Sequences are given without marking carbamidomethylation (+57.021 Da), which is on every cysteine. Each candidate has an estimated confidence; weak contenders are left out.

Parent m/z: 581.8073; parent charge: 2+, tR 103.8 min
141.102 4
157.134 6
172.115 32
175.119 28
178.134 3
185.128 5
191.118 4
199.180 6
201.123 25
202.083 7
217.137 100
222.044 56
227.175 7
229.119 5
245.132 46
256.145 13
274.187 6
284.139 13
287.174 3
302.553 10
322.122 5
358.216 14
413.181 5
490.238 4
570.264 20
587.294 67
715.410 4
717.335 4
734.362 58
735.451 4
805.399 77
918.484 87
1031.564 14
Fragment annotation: int LA-CO at 157.13; y1 at 175.12; int LA at 185.13; int LL-CO at 199.18; a2 at 217.14; int LL at 227.18; b2 at 245.13; int PW-CO at 256.15; int PW at 284.14; b3 at 358.22; int PWE at 413.18; y3 at 490.24; y4-NH3 at 570.26; y4 at 587.29; y5-NH3 at 717.34; y5 at 734.36; y6 at 805.40; y7 at 918.48; y8 at 1031.56
Candidates, best first: {"MLLAFPWER": "99%"}
Modifications: none
Organism: Cajanus cajan
Precursor neutral mass: 1161.600 Da

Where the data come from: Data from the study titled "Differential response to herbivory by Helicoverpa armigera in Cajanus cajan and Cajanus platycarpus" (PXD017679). Sample origin: Cajanus cajan. Experimental condition: material: leaf. Digest: trypsin. Run on Q Exactive HF.